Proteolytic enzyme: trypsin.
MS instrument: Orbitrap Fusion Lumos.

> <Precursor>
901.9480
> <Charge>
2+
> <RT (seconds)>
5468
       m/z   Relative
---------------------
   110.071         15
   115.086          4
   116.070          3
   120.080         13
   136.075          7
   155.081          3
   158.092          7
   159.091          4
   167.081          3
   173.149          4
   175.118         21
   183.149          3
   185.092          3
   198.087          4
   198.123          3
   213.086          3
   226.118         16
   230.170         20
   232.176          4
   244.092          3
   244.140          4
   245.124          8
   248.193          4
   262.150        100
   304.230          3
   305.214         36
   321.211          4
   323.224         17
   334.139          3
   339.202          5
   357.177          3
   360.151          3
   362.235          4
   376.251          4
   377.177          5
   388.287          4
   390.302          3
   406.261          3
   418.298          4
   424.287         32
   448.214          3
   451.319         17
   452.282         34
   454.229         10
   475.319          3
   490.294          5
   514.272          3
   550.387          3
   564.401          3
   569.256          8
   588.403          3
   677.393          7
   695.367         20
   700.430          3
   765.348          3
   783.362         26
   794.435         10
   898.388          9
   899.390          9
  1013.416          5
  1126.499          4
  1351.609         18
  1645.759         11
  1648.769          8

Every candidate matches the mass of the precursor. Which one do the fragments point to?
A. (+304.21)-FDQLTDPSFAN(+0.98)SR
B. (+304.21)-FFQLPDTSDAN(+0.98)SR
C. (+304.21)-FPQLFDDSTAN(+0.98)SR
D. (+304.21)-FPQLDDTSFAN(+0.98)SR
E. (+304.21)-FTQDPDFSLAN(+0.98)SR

Answer: D, (+304.21)-FPQLDDTSFAN(+0.98)SR.

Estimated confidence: confident
Peak annotations: immonium F at 120.080; y1-NH3 at 158.092; y1 at 175.118; int PQ-CO at 198.123; int PQ at 226.118; y2-H2O at 244.140; y2-NH3 at 245.124; y2 at 262.150; intact tag at 305.214; int FAN(+0.98) at 334.139; int PQL at 339.202; int QLD at 357.177; y3-NH3 at 360.151; y3 at 377.177; a1 at 424.287; y4 at 448.214; b1 at 452.282; int PQLD at 454.229; int PQLDD at 569.256; b3 at 677.393; y7-H2O at 765.348; y7 at 783.362; y8 at 898.388; y8 iso1 at 899.390; y9 at 1013.416; y10 at 1126.499; y12 at 1351.609